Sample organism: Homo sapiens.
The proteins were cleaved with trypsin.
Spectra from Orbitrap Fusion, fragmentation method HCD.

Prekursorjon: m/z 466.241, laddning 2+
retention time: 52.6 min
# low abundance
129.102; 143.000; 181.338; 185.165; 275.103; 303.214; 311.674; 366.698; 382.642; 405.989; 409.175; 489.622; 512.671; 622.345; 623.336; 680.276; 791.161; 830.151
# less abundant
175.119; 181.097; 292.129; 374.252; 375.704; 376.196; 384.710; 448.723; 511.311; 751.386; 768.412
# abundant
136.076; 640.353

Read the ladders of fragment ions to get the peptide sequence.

Converting the precursor at m/z 466.241 (2+) to neutral mass gives 930.467 Da.

y series (read from the C-terminus; start 19.018, water plus a proton):
y1 175.119: +156.101 = R
y2 303.214: +128.095 = K
y3 374.252: +71.038 = A
y4 511.311: +137.059 = H
y5 640.353: +129.042 = E
y6 768.412: +128.059 = Q
Delta mass, final y ion to intact peptide (MH+): 163.06 = Y

The peptide that matches is YQEHAKR, with a calculated mass of 930.467 Da.

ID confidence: very high, 99%
Identified fragments: 136.08 (immonium Y), 175.12 (y1), 275.10 (b2-NH3), 292.13 (b2), 303.21 (y2), 311.67 (y5-H2O(2+)), 374.25 (y3), 375.70 (y6-H2O(2+)), 376.20 (y6-NH3(2+)), 384.71 (y6(2+)), 511.31 (y4), 622.35 (y5-H2O), 640.35 (y5), 751.39 (y6-NH3), 768.41 (y6)